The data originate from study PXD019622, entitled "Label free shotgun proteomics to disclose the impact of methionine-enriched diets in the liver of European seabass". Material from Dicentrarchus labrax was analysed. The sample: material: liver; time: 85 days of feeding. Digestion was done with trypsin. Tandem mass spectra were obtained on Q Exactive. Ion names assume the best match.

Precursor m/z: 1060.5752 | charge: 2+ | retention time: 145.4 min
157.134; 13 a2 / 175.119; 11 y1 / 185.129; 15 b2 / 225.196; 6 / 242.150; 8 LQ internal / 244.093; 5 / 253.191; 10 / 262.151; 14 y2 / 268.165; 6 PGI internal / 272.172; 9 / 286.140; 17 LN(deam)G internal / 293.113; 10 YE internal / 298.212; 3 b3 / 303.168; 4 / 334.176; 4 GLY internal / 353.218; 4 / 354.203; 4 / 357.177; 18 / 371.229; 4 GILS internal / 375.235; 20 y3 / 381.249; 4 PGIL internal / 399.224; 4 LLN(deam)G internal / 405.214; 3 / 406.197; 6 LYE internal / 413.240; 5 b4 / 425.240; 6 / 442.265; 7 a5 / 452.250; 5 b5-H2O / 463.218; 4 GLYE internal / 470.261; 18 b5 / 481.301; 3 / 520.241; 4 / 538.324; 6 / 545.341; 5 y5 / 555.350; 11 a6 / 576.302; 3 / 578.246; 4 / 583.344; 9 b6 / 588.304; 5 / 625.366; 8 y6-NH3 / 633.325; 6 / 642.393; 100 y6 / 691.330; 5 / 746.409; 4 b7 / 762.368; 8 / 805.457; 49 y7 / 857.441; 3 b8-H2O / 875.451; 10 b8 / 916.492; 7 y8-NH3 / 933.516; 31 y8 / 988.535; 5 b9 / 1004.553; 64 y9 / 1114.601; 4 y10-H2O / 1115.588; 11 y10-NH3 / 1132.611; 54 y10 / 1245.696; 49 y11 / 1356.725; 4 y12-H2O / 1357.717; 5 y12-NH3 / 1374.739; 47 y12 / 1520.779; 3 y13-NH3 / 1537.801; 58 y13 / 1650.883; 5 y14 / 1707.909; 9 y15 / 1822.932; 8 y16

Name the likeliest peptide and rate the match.
#1 ALLN(deam)GLYELQAQYPGILSR [high]

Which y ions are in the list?
y1, y2, y3, y5, y6, y7, y8, y9, y10, y11, y12, y13, y14, y15 and y16.

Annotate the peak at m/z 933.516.
m/z 933.516: y8, the last 8 residues (QYPGILSR), charge 1+.